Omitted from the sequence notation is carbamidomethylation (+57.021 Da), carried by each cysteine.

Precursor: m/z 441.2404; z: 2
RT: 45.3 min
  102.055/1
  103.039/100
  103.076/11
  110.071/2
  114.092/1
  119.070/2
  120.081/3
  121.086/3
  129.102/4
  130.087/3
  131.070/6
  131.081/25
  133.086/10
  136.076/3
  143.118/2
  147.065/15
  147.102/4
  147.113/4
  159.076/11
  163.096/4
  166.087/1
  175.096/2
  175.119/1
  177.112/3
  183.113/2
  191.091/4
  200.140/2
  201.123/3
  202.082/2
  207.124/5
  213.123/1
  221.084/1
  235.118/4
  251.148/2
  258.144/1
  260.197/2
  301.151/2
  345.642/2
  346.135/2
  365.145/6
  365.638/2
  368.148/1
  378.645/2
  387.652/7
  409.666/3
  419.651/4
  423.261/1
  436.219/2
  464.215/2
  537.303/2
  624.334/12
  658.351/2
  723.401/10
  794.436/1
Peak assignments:
- 147.113: y1 +K
- 260.197: y2 +I
- 423.261: y3 +Y
- 537.303: y4 +N
- 624.334: y5 +S
- 723.401: y6 +V
- 794.436: y7 +A
- 159.076: b2 +SA
- 258.144: b3 +V
- 129.102: y1-H2O
- 130.087: y1-NH3
- 131.081: a2
- 301.151: VSN internal
- 365.145: SNY internal
- 464.215: VSNY internal
- 136.076: imm. Y
Candidate peptides:
1) SAVSNYIK 99%
Monoisotopic mass: 880.4654 Da
Precursor mass error: +0.9 ppm
Explained intensity: 28%
Specificity: one end was not made by the enzyme
Order taken from the database: none

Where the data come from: The peptides result from digestion with trypsin. Tandem mass spectra were obtained on Q Exactive HF by means of HCD fragmentation.